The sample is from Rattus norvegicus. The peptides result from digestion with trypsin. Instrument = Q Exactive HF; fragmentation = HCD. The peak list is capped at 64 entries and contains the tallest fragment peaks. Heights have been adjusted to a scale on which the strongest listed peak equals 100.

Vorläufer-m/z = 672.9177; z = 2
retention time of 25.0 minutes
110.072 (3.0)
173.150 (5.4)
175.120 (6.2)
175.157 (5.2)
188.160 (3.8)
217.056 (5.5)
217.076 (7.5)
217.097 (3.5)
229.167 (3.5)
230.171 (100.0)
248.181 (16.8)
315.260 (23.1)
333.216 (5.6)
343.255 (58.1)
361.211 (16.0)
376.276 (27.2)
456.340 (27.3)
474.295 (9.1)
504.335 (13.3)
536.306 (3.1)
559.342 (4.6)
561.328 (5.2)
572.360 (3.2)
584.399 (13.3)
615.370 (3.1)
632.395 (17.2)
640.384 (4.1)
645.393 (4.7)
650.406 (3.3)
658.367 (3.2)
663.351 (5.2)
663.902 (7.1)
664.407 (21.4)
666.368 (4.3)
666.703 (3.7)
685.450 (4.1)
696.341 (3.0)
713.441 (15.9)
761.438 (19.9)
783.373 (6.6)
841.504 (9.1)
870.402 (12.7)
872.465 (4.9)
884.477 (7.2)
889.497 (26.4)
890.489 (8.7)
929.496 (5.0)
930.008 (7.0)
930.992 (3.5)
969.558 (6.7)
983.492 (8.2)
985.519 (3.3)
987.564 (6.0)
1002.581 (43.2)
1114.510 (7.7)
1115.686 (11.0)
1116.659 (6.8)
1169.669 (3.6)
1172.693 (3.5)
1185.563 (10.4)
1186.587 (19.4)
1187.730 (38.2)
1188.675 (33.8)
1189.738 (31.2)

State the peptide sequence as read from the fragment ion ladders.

Precursor: m/z 672.9177; charge: 2+; neutral mass: 1343.821 Da.

The y-ion series, read from the C-terminus, with a start of 19.018 (water plus a proton):
y1 376.276: +357.258 = K(+229.16)
y2 504.335: +128.059 = Q
y3 632.395: +128.060 = Q
y4 761.438: +129.043 = E
y5 889.497: +128.059 = Q
y6 1002.581: +113.084 = L/I
Between the last y ion and the whole peptide (MH+): 342.25 = L/I with the terminal +229.16

Starting from a proton (1.007), the b series reads from the N-terminus:
b1 343.255: +342.248 = L/I with the terminal +229.16
b2 456.340: +113.085 = L/I
b3 584.399: +128.059 = Q
b4 713.441: +129.042 = E
b5 841.504: +128.063 = Q
b6 969.558: +128.054 = Q
Taking water and the last b ion from MH+ leaves 357.26 = K(+229.16)

So the match is [TMT6plex]-IIQEQQK[TMT6plex], and its mass works out to 1343.818 Da. Caveat: nothing in these steps tells L from I.

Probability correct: 99%
Fragment annotation:
230.171 whole tag
343.255 b1
1002.581 y6
456.340 b2
376.276 y1
889.497 y5
315.260 a1
664.407 parent-NH3++
761.438 y4
632.395 y3
713.441 b4
504.335 y2
584.399 b3
841.504 b5
969.558 b6
872.465 y5-NH3
685.450 a4
615.370 y3-NH3
Likely co-fragmented peptide: [TMT6plex]-MLSSC[Carbamidomethyl]C[Carbamidomethyl]K[TMT6plex], charge 2, m/z 672.35; its peaks: b2 474.295, y2 536.306, b3 561.328, y3 696.341, y4 783.373, y5 870.402, y6 983.492